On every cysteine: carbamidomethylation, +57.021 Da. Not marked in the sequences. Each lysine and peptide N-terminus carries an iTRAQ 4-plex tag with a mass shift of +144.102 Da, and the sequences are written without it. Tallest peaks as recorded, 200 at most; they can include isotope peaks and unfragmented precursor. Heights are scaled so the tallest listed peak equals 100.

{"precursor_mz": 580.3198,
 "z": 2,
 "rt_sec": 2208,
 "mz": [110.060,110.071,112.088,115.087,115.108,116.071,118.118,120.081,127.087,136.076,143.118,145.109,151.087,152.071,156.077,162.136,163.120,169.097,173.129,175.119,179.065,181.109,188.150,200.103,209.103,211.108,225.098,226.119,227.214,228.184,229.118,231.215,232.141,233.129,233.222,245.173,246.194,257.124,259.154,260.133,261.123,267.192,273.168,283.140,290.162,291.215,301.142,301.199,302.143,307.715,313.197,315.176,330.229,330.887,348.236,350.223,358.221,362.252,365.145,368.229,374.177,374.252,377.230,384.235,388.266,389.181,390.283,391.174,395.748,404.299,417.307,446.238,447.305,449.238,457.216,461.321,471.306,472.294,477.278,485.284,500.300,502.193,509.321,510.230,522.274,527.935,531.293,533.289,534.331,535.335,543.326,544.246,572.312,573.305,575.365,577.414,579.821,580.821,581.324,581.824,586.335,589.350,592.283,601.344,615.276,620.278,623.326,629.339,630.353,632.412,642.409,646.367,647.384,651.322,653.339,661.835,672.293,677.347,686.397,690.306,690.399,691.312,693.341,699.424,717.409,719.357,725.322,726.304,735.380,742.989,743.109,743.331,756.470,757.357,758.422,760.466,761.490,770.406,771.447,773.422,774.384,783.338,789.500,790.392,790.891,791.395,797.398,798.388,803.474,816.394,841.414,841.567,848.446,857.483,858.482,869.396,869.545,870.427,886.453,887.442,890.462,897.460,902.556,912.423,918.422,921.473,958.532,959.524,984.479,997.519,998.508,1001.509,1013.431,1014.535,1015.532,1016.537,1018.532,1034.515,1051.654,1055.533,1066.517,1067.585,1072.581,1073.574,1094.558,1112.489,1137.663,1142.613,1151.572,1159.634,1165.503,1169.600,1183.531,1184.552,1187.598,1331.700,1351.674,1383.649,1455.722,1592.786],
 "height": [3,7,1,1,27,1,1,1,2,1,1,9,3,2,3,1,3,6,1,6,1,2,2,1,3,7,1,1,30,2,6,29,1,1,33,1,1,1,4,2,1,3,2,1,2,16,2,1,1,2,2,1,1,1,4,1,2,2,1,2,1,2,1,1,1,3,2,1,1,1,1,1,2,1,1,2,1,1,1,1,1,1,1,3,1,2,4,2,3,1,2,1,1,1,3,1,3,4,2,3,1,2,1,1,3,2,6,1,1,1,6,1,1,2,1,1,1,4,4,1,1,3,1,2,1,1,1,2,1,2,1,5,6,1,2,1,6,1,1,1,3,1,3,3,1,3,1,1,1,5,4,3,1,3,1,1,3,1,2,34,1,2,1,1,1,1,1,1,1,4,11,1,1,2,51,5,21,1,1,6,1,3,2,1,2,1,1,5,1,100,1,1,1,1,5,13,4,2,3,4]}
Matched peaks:
115.108 reporter ion
120.081 F immonium
145.109 cleaved tag
245.173 a1
273.168 b1
291.215 y1
362.252 y2
500.300 b3
509.321 y3
623.326 a4
651.322 b4
757.357 y5-NH3
774.384 y5
798.388 b5
1159.634 precursor
ID: QINEFAK + a sodium ion in place of a proton (+21.982 Da) (site open)
Confidence in the match: 0.40
Other contenders: something unlisted (0.60)
Observed mass: 1158.625 Da

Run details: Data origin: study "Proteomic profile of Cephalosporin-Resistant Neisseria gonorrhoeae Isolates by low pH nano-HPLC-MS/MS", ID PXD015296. The sample derives from Neisseria gonorrhoeae. Recorded for this sample: material: cells; medium: GC agar; time: 20 h growth; extract: whole-cell lysate, tryptic peptides; itraq channels: reference strain ATCC 49226 (114) and three cephalosporin-resistant clinical isolates (115, 116, 117). The digesting enzyme was trypsin. MS instrument: Q Exactive.